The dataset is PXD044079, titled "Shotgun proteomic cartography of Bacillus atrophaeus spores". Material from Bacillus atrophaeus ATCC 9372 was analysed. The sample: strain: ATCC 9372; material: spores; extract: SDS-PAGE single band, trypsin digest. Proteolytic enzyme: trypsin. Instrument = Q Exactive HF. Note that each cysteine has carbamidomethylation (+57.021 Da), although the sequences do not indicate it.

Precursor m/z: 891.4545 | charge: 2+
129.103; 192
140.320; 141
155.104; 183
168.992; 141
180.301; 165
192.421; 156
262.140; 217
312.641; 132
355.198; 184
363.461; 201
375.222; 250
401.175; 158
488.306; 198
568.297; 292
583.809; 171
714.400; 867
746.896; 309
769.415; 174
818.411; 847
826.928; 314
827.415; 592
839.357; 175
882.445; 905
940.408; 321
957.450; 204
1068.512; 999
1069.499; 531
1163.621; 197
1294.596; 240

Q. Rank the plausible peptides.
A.
1. EDRYFQTKPELLDK: 99%

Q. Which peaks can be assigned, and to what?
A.
mz,ion
129.10,y1-18
262.14,y2
355.20,internal-KPE
375.22,y3
401.18,b3
488.31,y4
568.30,internal-PELLD
714.40,y6
769.42,y12^2+
818.41,b13^2+
826.93,y13^2+
839.36,b6
882.45,precursor-18^2+
940.41,b7
1068.51,b8
1294.60,b10